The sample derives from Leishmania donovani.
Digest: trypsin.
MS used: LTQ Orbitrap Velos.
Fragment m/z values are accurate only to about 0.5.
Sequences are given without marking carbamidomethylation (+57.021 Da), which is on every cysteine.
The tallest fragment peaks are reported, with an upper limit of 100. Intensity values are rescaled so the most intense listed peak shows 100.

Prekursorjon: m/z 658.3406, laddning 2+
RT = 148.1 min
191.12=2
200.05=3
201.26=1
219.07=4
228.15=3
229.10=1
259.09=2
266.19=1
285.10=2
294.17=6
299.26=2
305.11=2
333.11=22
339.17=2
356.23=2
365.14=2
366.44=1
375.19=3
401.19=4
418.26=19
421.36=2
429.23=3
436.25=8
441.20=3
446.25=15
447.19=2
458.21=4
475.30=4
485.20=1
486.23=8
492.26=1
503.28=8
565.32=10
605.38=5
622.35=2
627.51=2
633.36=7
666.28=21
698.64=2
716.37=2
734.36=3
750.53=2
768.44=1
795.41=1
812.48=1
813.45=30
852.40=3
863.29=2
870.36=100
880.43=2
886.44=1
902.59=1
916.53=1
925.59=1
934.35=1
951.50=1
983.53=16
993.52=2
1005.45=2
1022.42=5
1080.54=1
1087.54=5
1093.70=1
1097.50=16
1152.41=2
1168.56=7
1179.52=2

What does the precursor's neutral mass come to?
Applying (m/z − 1.00728) × 2 yields 1314.667 Da.

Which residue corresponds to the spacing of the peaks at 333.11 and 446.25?
Observed difference: 113.14. Matching residue: leucine or isoleucine (L/I). Residue mass: 113.08.

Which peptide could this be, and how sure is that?
FANLGFTEAAFK, 99%

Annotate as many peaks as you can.
y2 +FK 294.17
y4 +AA 436.25
y5 +E 565.32
y6 +T 666.28
y7 +F 813.45
y8 +G 870.36
y9 +L 983.53
y10 +N 1097.50
y11 +A 1168.56
b2 +FA 219.07
b3 +N 333.11
b4 +L 446.25
b5 +G 503.28
b10 1022.42
b4-NH3 429.23
b5-NH3 486.23
b6-NH3 633.36
b7-NH3 734.36
a2 191.12
a5 475.30
a4 or y4-H2O 418.26
b4 iso1 447.19

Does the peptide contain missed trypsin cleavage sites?
None.